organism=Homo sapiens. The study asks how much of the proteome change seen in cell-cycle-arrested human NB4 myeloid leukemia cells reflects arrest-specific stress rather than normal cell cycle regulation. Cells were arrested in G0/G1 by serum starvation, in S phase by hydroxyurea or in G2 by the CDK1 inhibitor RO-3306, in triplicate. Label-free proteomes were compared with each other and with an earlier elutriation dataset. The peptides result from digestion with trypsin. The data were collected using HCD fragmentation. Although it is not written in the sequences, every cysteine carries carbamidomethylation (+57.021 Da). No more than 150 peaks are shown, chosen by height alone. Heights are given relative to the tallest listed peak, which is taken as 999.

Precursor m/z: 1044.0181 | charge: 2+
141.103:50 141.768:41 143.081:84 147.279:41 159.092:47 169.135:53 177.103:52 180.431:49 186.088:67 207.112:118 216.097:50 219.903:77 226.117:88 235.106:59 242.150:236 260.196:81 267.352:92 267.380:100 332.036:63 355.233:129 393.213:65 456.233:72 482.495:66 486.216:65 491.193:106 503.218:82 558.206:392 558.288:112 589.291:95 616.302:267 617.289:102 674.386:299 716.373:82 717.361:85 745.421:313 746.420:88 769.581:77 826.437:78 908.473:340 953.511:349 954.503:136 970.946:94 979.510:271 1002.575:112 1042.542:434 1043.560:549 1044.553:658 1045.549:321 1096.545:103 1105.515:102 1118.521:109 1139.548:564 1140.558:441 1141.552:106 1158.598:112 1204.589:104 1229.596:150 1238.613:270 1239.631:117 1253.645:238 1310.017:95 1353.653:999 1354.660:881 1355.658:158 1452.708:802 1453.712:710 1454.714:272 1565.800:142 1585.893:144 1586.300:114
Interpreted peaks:
y2 +LK	260.196
y7	674.386
y8 +A	745.421
y9 +Y	908.473
y10 +A	979.510
y11 +C	1139.548
y12 +V	1238.613
y13 +D	1353.653
y14 +V	1452.708
y15 +L	1565.800
b2 +SF	235.106
b5-H2O	503.218
b6-H2O	616.302
b6-NH3	617.289
b7-NH3	716.373
a2	207.112
int AN	186.088
int NT	216.097
y8 13C	746.420
y11 13C	1140.558
y11 13C2	1141.552
y13 13C	1354.660
y13 13C2	1355.658
y14 13C	1453.712
y14 13C2	1454.714
Ranking:
* SFANTLVDVCAYAGSGNVLK at M+1 (90%)
Elemental formula: C91H144N24O30S
Calculated monoisotopic mass: 2085.0201 Da
Intensity explained: 54%
Source protein: 26S proteasome non-ATPase regulatory subunit 2 (PSMD2, Q13200)
Species: Homo sapiens
Order taken from the database: S1-F2, A3-T5, G14-V18, L19-K20